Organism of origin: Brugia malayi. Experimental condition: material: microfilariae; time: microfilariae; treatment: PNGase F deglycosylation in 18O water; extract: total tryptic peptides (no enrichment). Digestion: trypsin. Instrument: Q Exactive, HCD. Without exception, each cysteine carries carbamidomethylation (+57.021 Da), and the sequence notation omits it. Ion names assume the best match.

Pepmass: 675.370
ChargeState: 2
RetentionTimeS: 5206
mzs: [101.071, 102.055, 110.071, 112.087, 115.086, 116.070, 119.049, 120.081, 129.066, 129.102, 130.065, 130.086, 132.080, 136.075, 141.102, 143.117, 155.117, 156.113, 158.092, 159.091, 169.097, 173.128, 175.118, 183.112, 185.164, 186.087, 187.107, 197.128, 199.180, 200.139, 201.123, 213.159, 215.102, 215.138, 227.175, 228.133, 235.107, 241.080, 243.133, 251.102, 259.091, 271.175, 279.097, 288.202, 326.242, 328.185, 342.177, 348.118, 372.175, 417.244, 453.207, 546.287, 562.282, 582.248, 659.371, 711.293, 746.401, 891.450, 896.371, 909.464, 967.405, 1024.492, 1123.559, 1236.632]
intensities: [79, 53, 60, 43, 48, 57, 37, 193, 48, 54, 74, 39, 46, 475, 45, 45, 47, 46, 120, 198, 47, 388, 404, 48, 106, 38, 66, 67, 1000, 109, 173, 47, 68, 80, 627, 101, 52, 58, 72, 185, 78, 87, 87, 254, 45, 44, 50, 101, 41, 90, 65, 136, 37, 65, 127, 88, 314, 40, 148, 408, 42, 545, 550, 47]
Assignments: a2 at 199.180 | b2 at 227.175 | y9 at 1123.559 | y8 at 1024.492 | imm. Y at 136.075 | y7 at 909.464 | y1 at 175.118 | int SL-CO at 173.128 | y6 at 746.401 | y2 at 288.202 | int YS at 251.102 | int SL at 201.123 | y4 at 546.287 | y5 at 659.371 | y1-NH3 at 158.092 | int LV-CO at 185.164 | y3 at 417.244 | y2-NH3 at 271.175 | int DY at 279.097 | int LE-CO at 215.138 | int EE at 259.091 | int LE at 243.133 | int VD at 215.102 | int VD-CO at 187.107 | int EE-H2O at 241.080 | imm. E at 102.055 | int SL-H2O at 183.112 | int LV at 213.159 | y10 at 1236.632 | b3 at 326.242 | int LVD at 328.185 | imm. R-NH3 at 112.087 | int LEE at 372.175 | y7-H2O at 891.450 | y9^2 at 562.282
Peptide call: LLVDYSLEEIR - very strong
Modified residues: none; Theoretical neutral mass: 1348.7238 Da; Matched intensity: 77%; Neutral mass: 1348.725 Da; Residues the ladder does not order: none